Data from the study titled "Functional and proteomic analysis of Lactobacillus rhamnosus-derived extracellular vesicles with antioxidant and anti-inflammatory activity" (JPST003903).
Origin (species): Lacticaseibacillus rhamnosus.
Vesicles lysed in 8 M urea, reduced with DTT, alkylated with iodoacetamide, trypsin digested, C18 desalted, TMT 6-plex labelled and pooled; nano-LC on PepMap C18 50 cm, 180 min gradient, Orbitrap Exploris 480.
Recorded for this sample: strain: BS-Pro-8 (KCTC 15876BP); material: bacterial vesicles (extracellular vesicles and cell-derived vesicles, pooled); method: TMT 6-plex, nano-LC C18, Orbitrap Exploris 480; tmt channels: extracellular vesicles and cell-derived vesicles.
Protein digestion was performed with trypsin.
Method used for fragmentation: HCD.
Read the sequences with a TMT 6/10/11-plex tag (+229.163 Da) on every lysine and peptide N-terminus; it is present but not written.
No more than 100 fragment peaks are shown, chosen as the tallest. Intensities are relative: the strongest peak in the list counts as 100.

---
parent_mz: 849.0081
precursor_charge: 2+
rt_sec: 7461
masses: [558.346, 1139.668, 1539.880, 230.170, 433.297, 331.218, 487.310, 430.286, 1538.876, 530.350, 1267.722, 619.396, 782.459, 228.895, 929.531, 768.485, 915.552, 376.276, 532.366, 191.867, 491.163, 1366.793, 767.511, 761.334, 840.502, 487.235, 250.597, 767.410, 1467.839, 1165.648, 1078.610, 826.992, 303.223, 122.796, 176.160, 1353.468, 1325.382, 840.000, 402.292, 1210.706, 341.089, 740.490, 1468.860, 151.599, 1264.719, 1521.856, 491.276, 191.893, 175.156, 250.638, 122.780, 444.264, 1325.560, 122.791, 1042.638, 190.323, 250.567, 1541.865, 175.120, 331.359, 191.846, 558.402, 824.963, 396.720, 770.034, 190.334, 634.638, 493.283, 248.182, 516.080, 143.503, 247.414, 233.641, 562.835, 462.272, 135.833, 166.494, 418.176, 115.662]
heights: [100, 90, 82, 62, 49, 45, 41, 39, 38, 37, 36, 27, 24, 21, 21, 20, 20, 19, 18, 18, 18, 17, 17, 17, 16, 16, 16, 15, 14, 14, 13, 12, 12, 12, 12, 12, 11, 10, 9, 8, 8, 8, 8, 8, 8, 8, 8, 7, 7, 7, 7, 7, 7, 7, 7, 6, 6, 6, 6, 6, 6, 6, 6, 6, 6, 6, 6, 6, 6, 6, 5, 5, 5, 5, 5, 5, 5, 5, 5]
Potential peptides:
1) TVGAPLFYSVGK - 99%
Theoretical neutral mass: 1695.9965 Da | Intensity explained: 58%
Matched peaks:
376.28  y1+
433.30  y2+
532.37  y3+
619.40  y4+
782.46  y5+
929.53  y6+
1139.67  y8+
1210.71  y9+
1267.72  y10+
1366.79  y11+
331.22  b1+
430.29  b2+
487.31  b3+
558.35  b4+
768.49  b6+
915.55  b7+
1078.61  b8+
1165.65  b9+
1264.72  b10+
303.22  a1+
402.29  a2+
530.35  a4+
740.49  a6+
840.00  precursor-H2O++
840.50  precursor-NH3++
230.17  whole tag